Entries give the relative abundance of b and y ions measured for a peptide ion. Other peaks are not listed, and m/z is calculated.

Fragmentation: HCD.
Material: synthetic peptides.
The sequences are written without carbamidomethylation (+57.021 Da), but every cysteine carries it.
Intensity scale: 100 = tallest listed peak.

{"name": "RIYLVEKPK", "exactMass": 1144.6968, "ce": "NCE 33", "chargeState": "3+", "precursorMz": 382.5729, "mass_to_charge": [902.546,774.451,713.456,645.408,600.372,546.340,501.303,433.256,372.261,300.689,270.192,244.166,147.113], "RelativeIntensity": [1,3,2,4,20,60,27,100,15,2,37,97,13], "label": ["b7","b6","y6","b5","y5","b4","y4","b3","y3","y5^2","b2","y2","y1"]}

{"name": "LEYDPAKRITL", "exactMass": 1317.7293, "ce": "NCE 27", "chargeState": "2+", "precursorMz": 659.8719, "mass_to_charge": [1076.610,913.547,798.520,603.330,594.325,543.801,538.809,521.224,502.335,487.259,457.277,399.763,243.134,233.150,132.102], "RelativeIntensity": [30,20,100,49,14,10,81,21,7,9,8,32,57,7,3], "label": ["y9","y8","y7","y10^2","b10^2","b9^2","y9^2","b4","y4","b8^2","y8^2","y7^2","b2","y2","y1"]}

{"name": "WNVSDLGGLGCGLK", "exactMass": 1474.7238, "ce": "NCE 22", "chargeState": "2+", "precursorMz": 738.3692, "mass_to_charge": [1289.652,1175.609,1076.541,989.508,942.468,874.482,761.397,715.341,704.376,602.257,588.308,534.270,487.230,477.249,400.198,301.130,147.113], "RelativeIntensity": [17,65,100,26,10,31,66,18,18,8,10,22,7,6,39,80,11], "label": ["y13","y12","y11","y10","b9","y9","y8","b6","y7","b5","y12^2","y5","b4","y4","b3","b2","y1"]}

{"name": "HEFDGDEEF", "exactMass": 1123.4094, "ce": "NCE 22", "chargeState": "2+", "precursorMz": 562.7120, "mass_to_charge": [959.338,830.295,701.253,586.226,529.204,480.173,415.651,414.177,295.129,267.109,166.086], "RelativeIntensity": [100,58,26,4,5,5,6,2,9,1,76], "label": ["b8","b7","b6","b5","b4","b8^2","b7^2","b3","y2","b2","y1"]}

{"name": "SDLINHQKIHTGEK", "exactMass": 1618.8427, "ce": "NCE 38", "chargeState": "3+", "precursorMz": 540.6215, "mass_to_charge": [1191.623,1077.580,940.521,936.490,812.462,808.395,766.913,737.376,709.399,684.367,680.336,652.857,644.344,596.315,593.820,571.283,539.294,470.764,434.225,429.234,406.735,342.687,333.177,316.150,286.145,276.155,203.066,147.113], "RelativeIntensity": [9,17,40,6,56,7,19,2,46,49,8,54,43,82,6,100,71,3,99,4,3,3,55,66,11,13,99,48], "label": ["y10","y9","y8","b8","y7","b7","y13^2","b13^2","y12^2","y6","b6","y11^2","b11^2","y10^2","b10^2","y5","y9^2","y8^2","y4","b4","y7^2","y6^2","y3","b3","y5^2","y2","b2","y1"]}

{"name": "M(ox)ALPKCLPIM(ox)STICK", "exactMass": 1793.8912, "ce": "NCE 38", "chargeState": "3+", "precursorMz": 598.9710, "mass_to_charge": [1238.594,1078.563,965.479,868.427,830.426,755.343,732.375,717.342,683.848,608.307,557.312,521.275,483.243,464.243,429.217,420.228,415.717,378.175,359.175,332.164,307.143,219.080,147.113], "RelativeIntensity": [4,5,29,11,24,32,5,17,3,37,5,14,19,10,2,21,3,3,8,69,100,59,24], "label": ["y10","y9","y8","y7","b7","y6","y12^2","b6","y11^2","y5","b5","y4","y8^2","b8^2","b4","y3","b7^2","y6^2","b6^2","b3","y2","b2","y1"]}

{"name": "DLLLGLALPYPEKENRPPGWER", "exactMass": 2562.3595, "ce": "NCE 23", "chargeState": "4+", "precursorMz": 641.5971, "mass_to_charge": [969.995,934.476,877.934,779.090,747.876,741.395,703.701,696.429,684.694,646.999,625.392,623.320,585.625,512.308,506.260,455.286,342.202,229.118], "RelativeIntensity": [1,2,20,23,2,58,100,2,13,27,3,17,11,3,1,7,27,19], "label": ["y16^2","y15^2","y14^2","y20^3","y12^2","y19^3","y18^3","b7","y17^3","y16^3","b6","y15^3","y14^3","b5","y8^2","b4","b3","b2"]}

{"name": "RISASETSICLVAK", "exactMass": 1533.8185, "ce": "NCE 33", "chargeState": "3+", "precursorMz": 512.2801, "mass_to_charge": [945.500,891.497,832.416,790.449,745.384,703.417,644.336,590.333,589.808,554.289,515.294,446.252,430.302,428.262,373.196,357.224,352.212,317.218,295.670,270.192,258.150,218.150,159.113,147.113], "RelativeIntensity": [5,23,26,56,35,56,93,100,5,3,50,5,20,38,21,8,7,20,5,3,6,34,4,48], "label": ["b9","y8","b8","y7","b7","y6","b6","y5","y11^2","y10^2","b5","y8^2","y4","b4","b7^2","b3","y6^2","y3","y5^2","b2","b5^2","y2","y3^2","y1"]}